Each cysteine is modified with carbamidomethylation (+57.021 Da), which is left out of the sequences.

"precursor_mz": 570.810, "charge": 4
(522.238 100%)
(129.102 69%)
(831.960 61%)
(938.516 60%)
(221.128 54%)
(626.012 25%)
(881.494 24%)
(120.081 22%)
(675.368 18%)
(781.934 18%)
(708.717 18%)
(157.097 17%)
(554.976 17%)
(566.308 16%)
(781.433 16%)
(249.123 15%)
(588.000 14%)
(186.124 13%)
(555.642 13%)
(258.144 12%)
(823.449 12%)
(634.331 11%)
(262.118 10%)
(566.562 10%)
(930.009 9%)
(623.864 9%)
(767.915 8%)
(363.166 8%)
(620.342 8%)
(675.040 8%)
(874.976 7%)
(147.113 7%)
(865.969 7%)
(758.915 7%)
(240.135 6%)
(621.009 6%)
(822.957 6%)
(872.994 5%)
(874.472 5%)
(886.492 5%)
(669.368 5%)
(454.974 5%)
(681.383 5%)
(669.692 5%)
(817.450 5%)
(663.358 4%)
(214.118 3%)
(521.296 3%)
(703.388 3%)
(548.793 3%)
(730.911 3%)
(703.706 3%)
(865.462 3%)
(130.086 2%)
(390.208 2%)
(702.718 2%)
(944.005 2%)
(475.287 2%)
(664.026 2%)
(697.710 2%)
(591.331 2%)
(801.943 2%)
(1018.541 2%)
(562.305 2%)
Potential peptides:
1) GVTFNVTTVDTKRRTETVQK - confident
Modifications: none
Monoisotopic mass: 2279.2234 Da
Species: Homo sapiens
Observed mass: 2279.211 Da
Peak assignments:
a2: 129.102
y14 2+: 831.960
y16 2+: 938.516
int. TF-CO: 221.128
y16 3+: 626.012
y15 2+: 881.494
Imm-F: 120.081
y13 2+ isotope: 781.934
y18 3+: 708.717
b2: 157.097
y14 3+: 554.976
precursor-H2O 4+: 566.308
y13 2+: 781.433
int. TF: 249.123
y15 3+: 588.000
int. NV-CO: 186.124
b3: 258.144
y14-NH3 2+: 823.449
int. FN: 262.118
precursor-NH3 4+: 566.562
y16-NH3 2+: 930.009
y10 2+: 623.864
int. TFN: 363.166
y17 3+: 675.040
y1: 147.113
b3-H2O: 240.135
y14-H2O 2+: 822.957
y11 2+: 681.383
int. NV: 214.118
y13 3+: 521.296
y12 2+: 730.911
y1-NH3: 130.086
y4: 475.287

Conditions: The sample was taken from Homo sapiens. The sample was digested using trypsin. Tandem mass spectra were obtained by HCD.